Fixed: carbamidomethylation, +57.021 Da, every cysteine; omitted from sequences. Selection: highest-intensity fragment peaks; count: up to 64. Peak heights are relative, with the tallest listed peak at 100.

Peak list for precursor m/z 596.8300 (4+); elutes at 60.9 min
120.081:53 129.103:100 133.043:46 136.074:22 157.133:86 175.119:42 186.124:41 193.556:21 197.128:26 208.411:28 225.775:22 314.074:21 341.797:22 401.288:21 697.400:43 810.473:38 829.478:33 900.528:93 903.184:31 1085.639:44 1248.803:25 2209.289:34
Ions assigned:
* 133.043 = imm(C(cam))
* 157.133 = a2
* 175.119 = y1
* 186.124 = internal-GK
* 401.288 = y3
* 697.400 = b7
* 810.473 = b8
* 829.478 = y6
* 900.528 = y7
* 1085.639 = y9
Peptide: ALGRPTTLCETVGKAEIWLIR
How sure: 90%
Modifications: only the fixed ones; Elemental formula: C106H178N30O30S; Share of listed intensity explained: 55%; Backbone bonds with an ion: 7 of 20; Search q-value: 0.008; Protein match: UDP-glucuronosyltransferase 2A3 (UGT2A3, Q6UWM9); Residues: 237-257

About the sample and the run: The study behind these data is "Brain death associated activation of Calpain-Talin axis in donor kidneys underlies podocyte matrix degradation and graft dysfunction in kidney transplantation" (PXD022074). Sampled organism(s): Homo sapiens. The sample: run type: fraction series; material: kidney cortex biopsy, pooled; fraction: gel slice 12. Digestion enzyme: trypsin. Run on Q Exactive HF.